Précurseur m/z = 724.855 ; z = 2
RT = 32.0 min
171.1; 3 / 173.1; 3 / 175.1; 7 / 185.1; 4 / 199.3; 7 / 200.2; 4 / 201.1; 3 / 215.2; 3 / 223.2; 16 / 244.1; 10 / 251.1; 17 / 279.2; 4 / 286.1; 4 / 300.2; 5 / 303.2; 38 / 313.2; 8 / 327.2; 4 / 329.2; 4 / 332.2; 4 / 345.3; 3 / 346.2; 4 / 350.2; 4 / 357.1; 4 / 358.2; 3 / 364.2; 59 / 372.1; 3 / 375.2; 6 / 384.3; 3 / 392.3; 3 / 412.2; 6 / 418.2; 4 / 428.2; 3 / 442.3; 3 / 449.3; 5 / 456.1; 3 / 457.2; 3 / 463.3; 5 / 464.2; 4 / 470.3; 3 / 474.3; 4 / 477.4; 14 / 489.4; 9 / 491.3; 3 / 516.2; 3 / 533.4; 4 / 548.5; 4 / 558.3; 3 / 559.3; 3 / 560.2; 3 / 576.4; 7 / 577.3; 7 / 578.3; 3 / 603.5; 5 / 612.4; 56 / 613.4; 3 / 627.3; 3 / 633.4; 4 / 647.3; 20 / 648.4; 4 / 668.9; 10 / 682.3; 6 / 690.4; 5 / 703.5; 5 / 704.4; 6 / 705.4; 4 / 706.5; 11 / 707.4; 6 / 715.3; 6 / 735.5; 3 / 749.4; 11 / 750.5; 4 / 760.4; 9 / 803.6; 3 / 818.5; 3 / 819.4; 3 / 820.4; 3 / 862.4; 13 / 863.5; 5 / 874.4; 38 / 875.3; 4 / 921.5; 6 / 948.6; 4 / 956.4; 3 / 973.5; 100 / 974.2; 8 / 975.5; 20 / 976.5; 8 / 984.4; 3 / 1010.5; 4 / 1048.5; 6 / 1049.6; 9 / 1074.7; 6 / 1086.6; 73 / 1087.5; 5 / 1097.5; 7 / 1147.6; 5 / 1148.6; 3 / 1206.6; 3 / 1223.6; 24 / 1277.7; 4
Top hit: ENMVLITDESAAR
Certainty: moderate
Observed mass: 1447.695 Da
Peak identities:
175.1 y1
533.4 y5
749.4 y7
862.4 y8
975.5 y9
1074.7 y10
244.1 b2
375.2 b3
474.3 b4
300.2 y3-NH3
357.1 b3-H2O
682.3 b6-H2O
750.5 y7 isotope
863.5 y8 isotope
976.5 y9 isotope

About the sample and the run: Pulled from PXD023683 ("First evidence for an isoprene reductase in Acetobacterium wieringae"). Recorded for this sample: organism: enrichment culture (Acetobacterium wieringae and Comamonas sp.); material: cells; medium: H2/bicarbonate minimal medium; treatment: no isoprene; time: 10 days. Proteins were cut into peptides with trypsin. Measured on Orbitrap Fusion Lumos (HCD). MS2 resolution: low (0.5 m/z tolerance).